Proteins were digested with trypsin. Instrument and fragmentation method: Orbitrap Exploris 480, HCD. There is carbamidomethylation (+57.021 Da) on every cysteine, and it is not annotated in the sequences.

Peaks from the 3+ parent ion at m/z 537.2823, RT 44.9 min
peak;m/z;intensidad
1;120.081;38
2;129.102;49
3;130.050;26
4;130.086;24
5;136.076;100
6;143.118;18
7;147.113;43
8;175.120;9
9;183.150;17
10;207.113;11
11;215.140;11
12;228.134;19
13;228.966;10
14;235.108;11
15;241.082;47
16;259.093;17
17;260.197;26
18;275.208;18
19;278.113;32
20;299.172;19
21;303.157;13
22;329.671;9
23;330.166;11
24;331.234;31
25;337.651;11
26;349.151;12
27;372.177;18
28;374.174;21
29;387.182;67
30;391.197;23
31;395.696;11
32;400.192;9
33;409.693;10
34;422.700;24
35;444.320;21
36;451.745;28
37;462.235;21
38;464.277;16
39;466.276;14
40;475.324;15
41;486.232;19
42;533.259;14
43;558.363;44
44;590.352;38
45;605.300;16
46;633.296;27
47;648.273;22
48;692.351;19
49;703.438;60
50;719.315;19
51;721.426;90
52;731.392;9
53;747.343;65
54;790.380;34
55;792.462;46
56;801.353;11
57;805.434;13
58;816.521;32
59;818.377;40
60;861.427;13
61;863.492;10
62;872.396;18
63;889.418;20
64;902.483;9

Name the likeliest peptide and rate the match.
VDRDFNAAYNLALK (confidence 0.99)

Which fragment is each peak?
147.113	y1
260.197	y2
331.234	y3
444.320	y4
558.363	y5
721.426	y6
792.462	y7
863.492	y8
486.232	b4
633.296	b5
747.343	b6
374.174	b6++
818.377	b7
409.693	b7++
889.418	b8
129.102	y1-H2O
130.086	y1-NH3
235.108	b4-NH3++
801.353	b7-NH3
872.396	b8-NH3
790.380	a7
861.427	a8
228.134	internal NL
278.113	internal YN
299.172	internal NLA
349.151	internal AYN
391.197	internal YNL
462.235	internal AYNL
120.081	Imm-F
136.076	Imm-Y